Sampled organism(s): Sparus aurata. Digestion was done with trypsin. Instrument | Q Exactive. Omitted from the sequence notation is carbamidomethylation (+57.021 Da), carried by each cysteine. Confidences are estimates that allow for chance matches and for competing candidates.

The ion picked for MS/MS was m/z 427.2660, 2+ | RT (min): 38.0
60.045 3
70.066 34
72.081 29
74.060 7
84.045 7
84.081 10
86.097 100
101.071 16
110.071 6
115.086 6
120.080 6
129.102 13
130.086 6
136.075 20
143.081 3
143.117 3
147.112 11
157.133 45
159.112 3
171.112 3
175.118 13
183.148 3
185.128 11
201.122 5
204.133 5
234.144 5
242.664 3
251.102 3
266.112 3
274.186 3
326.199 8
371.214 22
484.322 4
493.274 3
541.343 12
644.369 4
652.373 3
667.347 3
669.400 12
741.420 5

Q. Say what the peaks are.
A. y1 +R = 175.118; y2 +V = 274.186; y4 +PL = 484.322; y4 2+ = 242.664; y5 +G = 541.343; y6 +Q = 669.400; b2 +AI = 185.128; y6-NH3 = 652.373; a2 = 157.133; immonium P = 70.066; immonium V = 72.081; immonium Q-NH3 = 84.045; immonium L/I = 86.097; immonium Q = 101.071

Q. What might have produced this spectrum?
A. AIQGPLVR
Conf.: 99%

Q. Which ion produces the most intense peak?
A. Ion immonium L/I is the peak at m/z 86.097: the immonium ion of leucine or isoleucine.

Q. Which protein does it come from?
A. VIT domain-containing protein (LOC115566878, A0A671W195), residues 595 to 602; the same sequence is also encoded elsewhere (other genes: 2).